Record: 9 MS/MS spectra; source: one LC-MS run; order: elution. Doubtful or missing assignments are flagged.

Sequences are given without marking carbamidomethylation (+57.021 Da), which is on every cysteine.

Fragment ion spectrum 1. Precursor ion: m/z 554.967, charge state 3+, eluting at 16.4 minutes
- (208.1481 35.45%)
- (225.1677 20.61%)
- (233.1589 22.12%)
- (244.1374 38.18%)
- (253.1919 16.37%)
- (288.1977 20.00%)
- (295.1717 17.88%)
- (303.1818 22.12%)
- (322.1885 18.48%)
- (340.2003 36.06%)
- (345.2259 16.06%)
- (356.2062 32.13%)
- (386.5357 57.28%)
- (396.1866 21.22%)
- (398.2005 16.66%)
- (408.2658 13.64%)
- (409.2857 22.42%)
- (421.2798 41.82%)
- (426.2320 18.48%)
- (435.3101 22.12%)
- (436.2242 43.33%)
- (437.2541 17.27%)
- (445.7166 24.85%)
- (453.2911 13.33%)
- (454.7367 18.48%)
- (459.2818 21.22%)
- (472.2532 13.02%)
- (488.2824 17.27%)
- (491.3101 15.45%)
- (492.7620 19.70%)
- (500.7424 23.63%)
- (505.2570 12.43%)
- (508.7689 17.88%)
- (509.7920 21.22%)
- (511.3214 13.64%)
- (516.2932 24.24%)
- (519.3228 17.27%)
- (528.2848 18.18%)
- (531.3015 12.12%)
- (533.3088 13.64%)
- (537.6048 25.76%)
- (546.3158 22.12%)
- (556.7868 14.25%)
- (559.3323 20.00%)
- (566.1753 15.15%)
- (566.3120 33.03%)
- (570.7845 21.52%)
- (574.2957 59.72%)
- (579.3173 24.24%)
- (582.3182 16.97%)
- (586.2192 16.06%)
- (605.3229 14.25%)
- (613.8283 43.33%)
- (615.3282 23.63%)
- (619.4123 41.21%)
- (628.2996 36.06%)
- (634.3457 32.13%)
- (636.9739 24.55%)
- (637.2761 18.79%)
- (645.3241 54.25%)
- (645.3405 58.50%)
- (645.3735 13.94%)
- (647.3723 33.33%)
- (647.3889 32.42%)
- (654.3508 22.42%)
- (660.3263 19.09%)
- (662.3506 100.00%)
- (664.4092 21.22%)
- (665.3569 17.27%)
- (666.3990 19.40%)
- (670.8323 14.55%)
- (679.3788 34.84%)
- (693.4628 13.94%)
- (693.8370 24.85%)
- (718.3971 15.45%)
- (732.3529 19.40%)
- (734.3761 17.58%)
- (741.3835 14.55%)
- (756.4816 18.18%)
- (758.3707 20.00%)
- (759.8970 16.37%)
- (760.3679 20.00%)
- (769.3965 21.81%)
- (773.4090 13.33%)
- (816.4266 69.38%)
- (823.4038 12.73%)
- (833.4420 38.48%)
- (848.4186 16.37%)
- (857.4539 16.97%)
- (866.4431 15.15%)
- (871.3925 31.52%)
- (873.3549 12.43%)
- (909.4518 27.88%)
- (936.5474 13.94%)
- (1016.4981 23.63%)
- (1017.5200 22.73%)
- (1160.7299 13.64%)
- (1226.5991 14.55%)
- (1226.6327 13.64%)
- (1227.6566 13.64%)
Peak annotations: 288.20 y2, 345.23 y3, 574.30 y5, 645.32 y6, 1016.50 y9, 508.77 y9++, 1226.63 y11, 613.83 y11++, 662.35 y12++, 340.20 b3, 437.25 b4, 647.39 b6, 509.79 b9++, 628.30 y6-NH3, 871.39 y8-NH3, 556.79 y10-NH3++, 605.32 y11-NH3++, 208.15 b2-H2O, 322.19 b3-H2O, 516.29 b5-H2O, 679.38 int(PPIKNE)
Sequences that fit:
  KPNPPIKNEADNGLR - very high, 99%
Calculated monoisotopic mass: 1661.8849 Da
Organism: Escherichia coli
Measured neutral mass: 1661.879 Da

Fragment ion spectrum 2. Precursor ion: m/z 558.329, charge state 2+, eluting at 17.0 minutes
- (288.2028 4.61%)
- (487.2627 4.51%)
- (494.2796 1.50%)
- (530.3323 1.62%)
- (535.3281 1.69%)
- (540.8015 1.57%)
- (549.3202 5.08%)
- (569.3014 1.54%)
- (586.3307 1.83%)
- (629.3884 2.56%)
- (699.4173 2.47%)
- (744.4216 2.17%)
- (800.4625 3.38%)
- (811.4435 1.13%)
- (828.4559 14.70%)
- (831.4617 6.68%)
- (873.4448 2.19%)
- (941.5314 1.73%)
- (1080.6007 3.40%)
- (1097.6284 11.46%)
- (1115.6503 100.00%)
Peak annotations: 288.20 y2, 530.33 y4, 629.39 y5, 744.42 y6, 831.46 y7, 494.28 y8++, 487.26 b4, 586.33 b5, 699.42 b6, 828.46 b7, 941.53 b8, 569.30 b5-NH3, 811.44 b7-NH3, 800.46 a7, 549.32 prec-H2O++, 1115.65 prec
Sequences that fit:
  KRSDVIEIR - very high, 99%
Calculated monoisotopic mass: 1114.6459 Da
Organism: Escherichia coli
Measured neutral mass: 1114.643 Da

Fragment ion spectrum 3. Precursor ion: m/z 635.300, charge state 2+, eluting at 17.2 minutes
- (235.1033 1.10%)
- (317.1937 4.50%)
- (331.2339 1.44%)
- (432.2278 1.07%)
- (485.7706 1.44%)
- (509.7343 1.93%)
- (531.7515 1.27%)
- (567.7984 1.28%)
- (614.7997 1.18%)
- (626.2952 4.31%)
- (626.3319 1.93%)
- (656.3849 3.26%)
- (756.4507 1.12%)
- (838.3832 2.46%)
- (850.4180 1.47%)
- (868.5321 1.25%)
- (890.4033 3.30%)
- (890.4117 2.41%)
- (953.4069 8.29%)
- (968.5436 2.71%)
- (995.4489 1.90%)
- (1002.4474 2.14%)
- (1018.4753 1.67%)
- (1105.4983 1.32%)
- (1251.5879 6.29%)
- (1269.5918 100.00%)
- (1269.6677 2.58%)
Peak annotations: 317.19 y3, 432.23 y4, 850.42 y7, 235.10 b2, 838.38 b7, 953.41 b8, 890.41 y8-NH3, 1018.48 y9-NH3, 509.73 y9-NH3++, 1105.50 y10-NH3, 626.30 prec-H2O++, 1269.59 prec
Sequences that fit:
  FSQGRFDDAAR - high, 90%
Calculated monoisotopic mass: 1268.5898 Da
Organism: Escherichia coli
Measured neutral mass: 1268.585 Da

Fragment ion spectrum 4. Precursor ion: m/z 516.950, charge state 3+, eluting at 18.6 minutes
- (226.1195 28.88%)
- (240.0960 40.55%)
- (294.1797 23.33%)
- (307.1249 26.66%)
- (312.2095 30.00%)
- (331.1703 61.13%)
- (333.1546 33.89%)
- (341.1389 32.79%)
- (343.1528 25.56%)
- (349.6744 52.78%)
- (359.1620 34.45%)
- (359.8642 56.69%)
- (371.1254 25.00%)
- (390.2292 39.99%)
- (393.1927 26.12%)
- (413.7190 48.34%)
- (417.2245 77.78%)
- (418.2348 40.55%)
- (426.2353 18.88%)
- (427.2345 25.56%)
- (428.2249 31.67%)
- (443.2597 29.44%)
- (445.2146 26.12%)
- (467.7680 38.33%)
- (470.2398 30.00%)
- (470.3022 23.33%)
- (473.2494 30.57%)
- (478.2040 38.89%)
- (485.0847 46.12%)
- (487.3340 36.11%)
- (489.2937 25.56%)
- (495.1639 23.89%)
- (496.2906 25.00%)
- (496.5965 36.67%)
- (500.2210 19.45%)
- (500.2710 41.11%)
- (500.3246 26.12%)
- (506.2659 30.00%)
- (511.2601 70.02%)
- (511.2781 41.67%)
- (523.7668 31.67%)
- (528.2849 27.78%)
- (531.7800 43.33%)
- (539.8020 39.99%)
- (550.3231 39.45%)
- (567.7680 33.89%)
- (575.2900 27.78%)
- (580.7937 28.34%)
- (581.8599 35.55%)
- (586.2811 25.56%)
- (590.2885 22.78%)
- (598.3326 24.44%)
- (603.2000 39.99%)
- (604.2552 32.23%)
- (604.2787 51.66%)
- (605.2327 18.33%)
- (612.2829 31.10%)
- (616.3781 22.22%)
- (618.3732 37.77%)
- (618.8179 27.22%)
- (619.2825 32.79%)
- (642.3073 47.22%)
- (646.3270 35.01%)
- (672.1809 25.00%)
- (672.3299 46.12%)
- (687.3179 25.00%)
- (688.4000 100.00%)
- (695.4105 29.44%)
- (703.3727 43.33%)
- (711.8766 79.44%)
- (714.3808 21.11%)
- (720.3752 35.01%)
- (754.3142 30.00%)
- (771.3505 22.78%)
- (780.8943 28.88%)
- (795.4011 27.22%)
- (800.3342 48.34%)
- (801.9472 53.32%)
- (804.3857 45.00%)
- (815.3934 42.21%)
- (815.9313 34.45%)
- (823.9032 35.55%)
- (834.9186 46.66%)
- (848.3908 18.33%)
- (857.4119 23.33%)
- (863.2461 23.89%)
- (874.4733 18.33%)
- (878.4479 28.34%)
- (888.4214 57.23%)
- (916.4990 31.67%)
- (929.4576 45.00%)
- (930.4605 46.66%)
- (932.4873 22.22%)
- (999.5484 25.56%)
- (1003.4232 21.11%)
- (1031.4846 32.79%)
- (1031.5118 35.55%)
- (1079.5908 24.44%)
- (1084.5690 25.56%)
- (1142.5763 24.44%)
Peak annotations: none
Sequences that fit: no peptide assigned
Measured neutral mass: 1547.828 Da

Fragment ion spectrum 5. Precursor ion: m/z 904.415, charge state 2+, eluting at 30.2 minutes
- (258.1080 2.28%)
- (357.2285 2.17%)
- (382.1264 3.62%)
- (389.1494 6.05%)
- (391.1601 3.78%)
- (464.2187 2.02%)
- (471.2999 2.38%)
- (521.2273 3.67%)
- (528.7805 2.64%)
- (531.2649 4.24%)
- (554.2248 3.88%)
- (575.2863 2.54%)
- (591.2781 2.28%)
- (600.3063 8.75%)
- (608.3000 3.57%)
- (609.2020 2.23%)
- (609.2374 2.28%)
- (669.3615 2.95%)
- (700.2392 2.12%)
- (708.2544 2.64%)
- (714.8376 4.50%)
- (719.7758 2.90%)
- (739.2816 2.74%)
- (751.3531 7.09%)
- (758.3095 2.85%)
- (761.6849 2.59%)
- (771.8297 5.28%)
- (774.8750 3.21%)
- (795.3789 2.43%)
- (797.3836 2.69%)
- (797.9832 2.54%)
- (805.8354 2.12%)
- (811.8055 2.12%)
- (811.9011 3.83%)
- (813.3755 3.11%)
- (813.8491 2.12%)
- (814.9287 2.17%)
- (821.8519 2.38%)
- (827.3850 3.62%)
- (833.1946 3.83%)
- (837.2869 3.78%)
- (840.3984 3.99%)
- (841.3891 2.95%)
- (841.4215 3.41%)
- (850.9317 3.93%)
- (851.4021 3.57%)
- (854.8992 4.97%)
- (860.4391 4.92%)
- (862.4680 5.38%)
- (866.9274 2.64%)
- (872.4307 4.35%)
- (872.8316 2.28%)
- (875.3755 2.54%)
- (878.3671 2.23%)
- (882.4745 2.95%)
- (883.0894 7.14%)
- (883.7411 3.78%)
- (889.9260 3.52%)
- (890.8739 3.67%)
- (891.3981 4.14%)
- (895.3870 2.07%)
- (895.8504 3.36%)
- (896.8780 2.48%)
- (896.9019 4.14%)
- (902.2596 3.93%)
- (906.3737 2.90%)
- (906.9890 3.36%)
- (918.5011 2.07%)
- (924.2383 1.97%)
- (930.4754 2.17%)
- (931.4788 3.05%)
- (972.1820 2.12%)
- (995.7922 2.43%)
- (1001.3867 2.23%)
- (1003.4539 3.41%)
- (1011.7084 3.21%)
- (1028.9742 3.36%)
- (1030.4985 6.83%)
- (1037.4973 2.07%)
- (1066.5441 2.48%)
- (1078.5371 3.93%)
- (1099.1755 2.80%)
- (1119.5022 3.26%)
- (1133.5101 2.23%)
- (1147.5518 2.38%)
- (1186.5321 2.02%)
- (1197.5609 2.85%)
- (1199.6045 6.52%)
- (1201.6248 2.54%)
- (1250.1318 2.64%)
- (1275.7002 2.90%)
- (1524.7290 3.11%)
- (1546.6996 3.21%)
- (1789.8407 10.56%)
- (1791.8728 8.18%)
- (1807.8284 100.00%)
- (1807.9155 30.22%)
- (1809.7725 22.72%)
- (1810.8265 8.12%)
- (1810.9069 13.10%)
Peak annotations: 930.48 y9, 1199.60 y12, 600.31 y12++, 609.24 b5, 878.37 b8, 1119.50 b11, 1807.83 prec
Sequences that fit:
  GYCIDPATGALDTSNPR - low, 60%
  anything else - low, 40%
Measured neutral mass: 1806.815 Da

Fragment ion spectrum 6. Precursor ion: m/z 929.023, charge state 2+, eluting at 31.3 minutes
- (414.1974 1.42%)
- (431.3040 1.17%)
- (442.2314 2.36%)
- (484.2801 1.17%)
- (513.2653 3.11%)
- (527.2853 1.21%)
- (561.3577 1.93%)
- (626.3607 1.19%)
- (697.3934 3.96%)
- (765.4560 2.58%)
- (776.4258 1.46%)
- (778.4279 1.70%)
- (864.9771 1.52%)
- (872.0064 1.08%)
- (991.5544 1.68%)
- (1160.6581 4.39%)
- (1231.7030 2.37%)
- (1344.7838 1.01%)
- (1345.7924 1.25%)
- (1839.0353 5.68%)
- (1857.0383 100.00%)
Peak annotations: 431.30 y3, 776.43 y6, 1160.66 y10, 1231.70 y11, 1344.78 y12, 872.01 y16++, 442.23 b4, 513.27 b5, 626.36 b6, 697.39 b7, 1857.04 prec, 1345.79 y12 13C
Sequences that fit:
  NVDLALAGITITDERKK - high, 90%
Calculated monoisotopic mass: 1856.0367 Da
Organism: Escherichia coli
Measured neutral mass: 1856.031 Da

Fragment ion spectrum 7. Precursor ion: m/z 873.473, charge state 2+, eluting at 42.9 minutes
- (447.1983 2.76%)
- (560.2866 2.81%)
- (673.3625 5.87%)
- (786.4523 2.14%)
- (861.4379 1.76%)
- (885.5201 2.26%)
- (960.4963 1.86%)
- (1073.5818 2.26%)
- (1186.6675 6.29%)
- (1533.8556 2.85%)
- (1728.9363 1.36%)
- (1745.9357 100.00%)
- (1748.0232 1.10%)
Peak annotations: 861.44 y7, 960.50 y8, 1073.58 y9, 1186.67 y10, 1533.86 y13, 447.20 b4, 560.29 b5, 673.36 b6, 786.45 b7, 885.52 b8, 1745.94 prec
Sequences that fit:
  (pyro)-QTPHILIVEDELVTR - high, 90%
Calculated monoisotopic mass: 1744.9359 Da
Organism: Escherichia coli
Measured neutral mass: 1744.931 Da

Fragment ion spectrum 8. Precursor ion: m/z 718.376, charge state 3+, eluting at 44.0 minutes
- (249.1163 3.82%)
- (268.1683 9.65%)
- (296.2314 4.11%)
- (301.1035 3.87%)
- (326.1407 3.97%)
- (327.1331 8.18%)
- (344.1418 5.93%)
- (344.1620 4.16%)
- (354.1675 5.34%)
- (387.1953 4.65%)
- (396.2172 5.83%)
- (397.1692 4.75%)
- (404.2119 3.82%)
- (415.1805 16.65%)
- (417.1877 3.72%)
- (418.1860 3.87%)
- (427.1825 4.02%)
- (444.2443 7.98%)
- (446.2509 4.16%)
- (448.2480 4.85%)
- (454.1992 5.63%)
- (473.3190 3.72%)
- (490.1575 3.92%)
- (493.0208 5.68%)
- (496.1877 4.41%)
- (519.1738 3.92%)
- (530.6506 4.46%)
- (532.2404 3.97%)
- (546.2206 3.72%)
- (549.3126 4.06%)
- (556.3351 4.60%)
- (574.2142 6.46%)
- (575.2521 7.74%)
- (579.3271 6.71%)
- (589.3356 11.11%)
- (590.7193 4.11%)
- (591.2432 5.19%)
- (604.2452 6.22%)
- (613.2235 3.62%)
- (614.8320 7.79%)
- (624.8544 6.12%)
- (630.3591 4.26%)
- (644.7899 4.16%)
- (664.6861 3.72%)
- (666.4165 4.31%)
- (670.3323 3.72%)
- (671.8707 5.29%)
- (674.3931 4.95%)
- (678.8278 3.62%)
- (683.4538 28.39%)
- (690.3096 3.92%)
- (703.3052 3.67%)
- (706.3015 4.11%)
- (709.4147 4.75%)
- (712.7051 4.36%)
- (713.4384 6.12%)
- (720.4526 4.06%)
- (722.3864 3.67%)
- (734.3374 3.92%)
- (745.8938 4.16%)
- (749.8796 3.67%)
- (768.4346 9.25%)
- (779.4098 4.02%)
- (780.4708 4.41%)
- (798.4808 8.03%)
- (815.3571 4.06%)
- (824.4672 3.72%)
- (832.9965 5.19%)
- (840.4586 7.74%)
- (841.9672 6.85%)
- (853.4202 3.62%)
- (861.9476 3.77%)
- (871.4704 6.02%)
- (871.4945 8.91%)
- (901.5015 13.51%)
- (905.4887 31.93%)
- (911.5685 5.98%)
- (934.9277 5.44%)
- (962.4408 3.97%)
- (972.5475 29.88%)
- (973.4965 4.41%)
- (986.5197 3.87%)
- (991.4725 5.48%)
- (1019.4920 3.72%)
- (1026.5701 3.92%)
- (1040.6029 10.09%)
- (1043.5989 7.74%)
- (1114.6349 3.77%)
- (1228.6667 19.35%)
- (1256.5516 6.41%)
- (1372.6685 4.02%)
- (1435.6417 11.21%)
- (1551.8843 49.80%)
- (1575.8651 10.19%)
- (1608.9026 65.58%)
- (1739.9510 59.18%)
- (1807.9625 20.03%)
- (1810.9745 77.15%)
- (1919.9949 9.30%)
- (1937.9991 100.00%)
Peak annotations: 404.21 y3, 901.50 y7, 972.55 y8, 1043.60 y9, 1114.63 y10, 1228.67 y11, 614.83 y11++, 1551.88 y14, 1608.90 y15, 1739.95 y16, 1810.97 y17, 1026.57 y9-NH3, 861.95 y16-NH3++, 326.14 b3-NH3, 397.17 b4-NH3, 712.71 prec-NH3+++
Sequences that fit:
  NDIAMGPLINAAALERVEQK - high, 90%
Calculated monoisotopic mass: 2152.1310 Da
Organism: Escherichia coli
Measured neutral mass: 2152.106 Da

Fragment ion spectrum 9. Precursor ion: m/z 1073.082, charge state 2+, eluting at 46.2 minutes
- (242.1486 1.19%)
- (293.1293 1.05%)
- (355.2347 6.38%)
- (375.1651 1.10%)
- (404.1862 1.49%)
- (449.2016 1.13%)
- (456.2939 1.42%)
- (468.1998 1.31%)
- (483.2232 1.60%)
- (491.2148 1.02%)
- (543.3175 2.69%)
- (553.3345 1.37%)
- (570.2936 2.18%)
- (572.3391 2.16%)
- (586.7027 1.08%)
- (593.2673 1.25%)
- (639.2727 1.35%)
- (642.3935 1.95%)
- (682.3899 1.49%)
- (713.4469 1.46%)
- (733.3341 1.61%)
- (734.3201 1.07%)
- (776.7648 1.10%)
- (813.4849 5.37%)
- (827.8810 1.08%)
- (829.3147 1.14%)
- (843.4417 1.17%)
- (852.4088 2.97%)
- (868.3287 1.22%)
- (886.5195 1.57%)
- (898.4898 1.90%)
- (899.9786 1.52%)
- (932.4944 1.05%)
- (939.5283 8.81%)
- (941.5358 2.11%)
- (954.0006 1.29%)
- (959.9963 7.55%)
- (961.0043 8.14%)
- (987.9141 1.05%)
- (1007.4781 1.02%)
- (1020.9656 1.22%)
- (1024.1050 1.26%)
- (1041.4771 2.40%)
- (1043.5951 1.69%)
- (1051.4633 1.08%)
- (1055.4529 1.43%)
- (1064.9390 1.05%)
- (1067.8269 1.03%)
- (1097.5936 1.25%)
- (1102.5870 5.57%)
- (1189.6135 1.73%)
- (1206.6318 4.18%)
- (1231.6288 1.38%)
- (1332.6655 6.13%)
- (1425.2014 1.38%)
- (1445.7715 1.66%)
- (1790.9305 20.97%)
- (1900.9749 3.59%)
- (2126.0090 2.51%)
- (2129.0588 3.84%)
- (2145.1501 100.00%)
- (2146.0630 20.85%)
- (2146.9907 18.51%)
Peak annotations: none
Sequences that fit: unassigned
Measured neutral mass: 2144.149 Da

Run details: Species in the dataset: Saccharomyces cerevisiae and Escherichia coli str. K-12 substr. W3110. The protease used was trypsin. Acquired on Bruker Daltonics timsTOF series.